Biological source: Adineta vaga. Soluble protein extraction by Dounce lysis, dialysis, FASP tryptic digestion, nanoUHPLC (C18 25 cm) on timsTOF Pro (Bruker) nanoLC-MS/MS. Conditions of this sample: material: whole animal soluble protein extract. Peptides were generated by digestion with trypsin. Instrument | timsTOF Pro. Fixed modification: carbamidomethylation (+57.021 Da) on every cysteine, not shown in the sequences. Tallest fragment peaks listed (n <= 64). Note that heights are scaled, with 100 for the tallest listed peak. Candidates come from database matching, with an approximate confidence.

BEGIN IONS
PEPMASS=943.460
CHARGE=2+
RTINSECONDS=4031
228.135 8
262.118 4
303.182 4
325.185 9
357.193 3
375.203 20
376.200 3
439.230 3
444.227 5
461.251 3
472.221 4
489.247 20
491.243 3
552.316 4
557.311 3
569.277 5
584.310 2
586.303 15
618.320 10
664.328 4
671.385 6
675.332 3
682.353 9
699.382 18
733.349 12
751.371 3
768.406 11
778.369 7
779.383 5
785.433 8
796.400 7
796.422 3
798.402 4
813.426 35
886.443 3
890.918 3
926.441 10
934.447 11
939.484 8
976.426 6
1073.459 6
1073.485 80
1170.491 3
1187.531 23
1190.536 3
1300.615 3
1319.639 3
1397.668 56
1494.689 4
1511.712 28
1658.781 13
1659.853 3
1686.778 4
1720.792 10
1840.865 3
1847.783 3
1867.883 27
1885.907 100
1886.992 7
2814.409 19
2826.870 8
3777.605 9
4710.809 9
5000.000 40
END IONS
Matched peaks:
228.135 b2+
262.118 internal-FN
325.185 internal-NPL
357.193 b3-H2O+
375.203 b3+
439.230 internal-NPLN
461.251 a4+
472.221 b4-NH3+
489.247 b4+
569.277 b5-NH3+
586.303 b5+
618.320 y5+
671.385 a6+
682.353 b6-NH3+
699.382 b6+
785.433 a7+
796.400 b7-NH3+
813.426 b7+
886.443 y15++
934.447 precursor-H2O++
976.426 y8+
1073.485 y9+
1187.531 y10+
1300.615 y11+
1397.668 y12+
1494.689 y13-NH3+
1511.712 y13+
1658.781 y14+
1885.907 precursor+
Interpretation: NLFNPLNPDNETLDNR, probability 99%
Mods: none | Elemental formula: C80H124N24O29 | Share of listed intensity explained: 67% | Bond coverage: 9 of 15 | Neutral mass: 1884.905 Da